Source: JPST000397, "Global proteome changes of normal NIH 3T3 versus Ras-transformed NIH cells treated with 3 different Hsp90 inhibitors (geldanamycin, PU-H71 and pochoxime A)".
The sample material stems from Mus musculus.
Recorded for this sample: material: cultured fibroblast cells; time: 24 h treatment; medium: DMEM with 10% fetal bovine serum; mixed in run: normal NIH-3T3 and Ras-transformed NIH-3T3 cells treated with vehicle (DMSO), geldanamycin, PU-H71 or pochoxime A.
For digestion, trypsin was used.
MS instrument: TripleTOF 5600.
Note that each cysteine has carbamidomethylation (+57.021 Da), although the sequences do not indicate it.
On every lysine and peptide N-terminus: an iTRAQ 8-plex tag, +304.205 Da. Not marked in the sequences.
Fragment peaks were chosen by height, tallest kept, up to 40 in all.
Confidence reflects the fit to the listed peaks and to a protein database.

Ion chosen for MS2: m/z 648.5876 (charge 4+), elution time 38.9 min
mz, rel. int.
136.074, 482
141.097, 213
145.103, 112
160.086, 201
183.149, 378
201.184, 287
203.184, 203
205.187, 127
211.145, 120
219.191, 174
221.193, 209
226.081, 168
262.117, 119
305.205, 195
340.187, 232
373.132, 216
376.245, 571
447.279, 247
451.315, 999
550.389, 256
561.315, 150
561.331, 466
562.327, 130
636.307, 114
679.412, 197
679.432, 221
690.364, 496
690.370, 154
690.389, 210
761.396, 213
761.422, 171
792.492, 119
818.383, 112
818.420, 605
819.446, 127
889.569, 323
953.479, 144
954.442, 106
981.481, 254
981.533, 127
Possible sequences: {"AANEAGYFNEEMAPIEVK": "high, 99%"}
Chemical formula: C101[13C]14H179N27[15N]2O36S; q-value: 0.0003; Protein: 3-ketoacyl-CoA thiolase, mitochondrial (Acaa2, Q8BWT1); Position in protein: 192-209; Species: Mus musculus; Neutral mass: 2590.321 Da; Order taken from the database: F8-A13, P14-I15
Annotation:
451.315 → y1
818.420 → b6
376.245 → b1
136.074 → immonium Y
561.331 → b3
183.149 → int(PI-CO)
889.569 → y5
550.389 → y2
981.481 → b7
447.279 → b2
340.187 → int(PIE)
679.432 → y3
373.132 → int(NEE)
761.422 → b5
690.370 → b4
211.145 → int(PI)
262.117 → int(FN)